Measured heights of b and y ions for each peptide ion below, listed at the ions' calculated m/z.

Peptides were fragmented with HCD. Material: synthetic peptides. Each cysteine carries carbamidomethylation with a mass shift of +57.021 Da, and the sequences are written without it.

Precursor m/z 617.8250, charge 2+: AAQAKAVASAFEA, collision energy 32
143.081:200 "b2"
219.098:200 "y2"
271.140:307 "b3"
342.177:307 "b4"
356.211:61 "b8 2+"
366.166:230 "y3"
399.727:77 "b9 2+"
435.246:108 "b10 2+"
470.272:138 "b5"
541.309:292 "b6"
640.378:323 "b7"
711.415:277 "b8"
798.447:215 "b9"
869.484:999 "b10"
1016.552:292 "b11"

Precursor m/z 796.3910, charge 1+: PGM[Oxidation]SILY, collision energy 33
155.081:160 "b2"
295.165:110 "y2"
302.117:999 "b3"
389.149:729 "b4"
502.233:490 "b5"
615.317:240 "b6"

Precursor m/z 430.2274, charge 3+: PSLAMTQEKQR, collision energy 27
175.119:60 "y1"
185.092:180 "b2"
216.140:10 "y3 2+"
298.176:40 "b3"
303.178:80 "y2"
344.690:10 "y5 2+"
369.213:70 "b4"
395.214:140 "y6 2+"
431.272:120 "y3"
460.735:240 "y7 2+"
496.253:559 "y8 2+"
500.254:40 "b5"
552.795:500 "y9 2+"
560.315:170 "y4"
596.311:999 "y10 2+"
601.301:70 "b6"
688.374:140 "y5"
789.421:210 "y6"
920.462:110 "y7"
991.499:120 "y8"

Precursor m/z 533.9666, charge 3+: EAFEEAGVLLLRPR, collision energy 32
201.087:110 "b2"
272.172:40 "y2"
327.724:20 "y5 2+"
348.155:20 "b3"
384.266:70 "y6 2+"
428.273:10 "y3"
433.800:40 "y7 2+"
462.311:350 "y8 2+"
477.198:10 "b4"
497.830:739 "y9 2+"
541.357:30 "y4"
562.351:999 "y10 2+"
626.872:809 "y11 2+"
654.441:30 "y5"
700.406:529 "y12 2+"
735.925:80 "y13 2+"
767.525:40 "y6"

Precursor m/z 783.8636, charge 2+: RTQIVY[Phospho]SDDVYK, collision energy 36
147.113:350 "y1"
258.156:40 "b2"
310.176:509 "y2"
386.215:90 "b3"
409.245:110 "y3"
421.202:40 "b6 2+"
499.299:110 "b4"
524.271:100 "y4"
598.367:310 "b5"
726.330:10 "y6"
841.397:90 "b6"
928.429:40 "b7"
969.360:20 "y7"
1043.456:240 "b8"
1158.483:999 "b9"
1257.551:210 "b10"
1420.614:80 "b11"

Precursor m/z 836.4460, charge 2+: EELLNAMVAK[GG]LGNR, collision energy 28
175.119:60 "y1"
259.092:340 "b2"
289.162:50 "y2"
346.183:350 "y3"
372.177:480 "b3"
459.267:280 "y4"
485.261:130 "b4"
594.319:50 "y10 2+"
650.861:90 "y11 2+"
670.341:190 "b6"
701.405:270 "y5"
707.403:120 "y12 2+"
772.442:789 "y6"
801.381:70 "b7"
871.511:719 "y7"
900.450:70 "b8"
1002.551:789 "y8"
1073.588:579 "y9"
1187.631:999 "y10"
1213.625:70 "b10"
1300.715:260 "y11"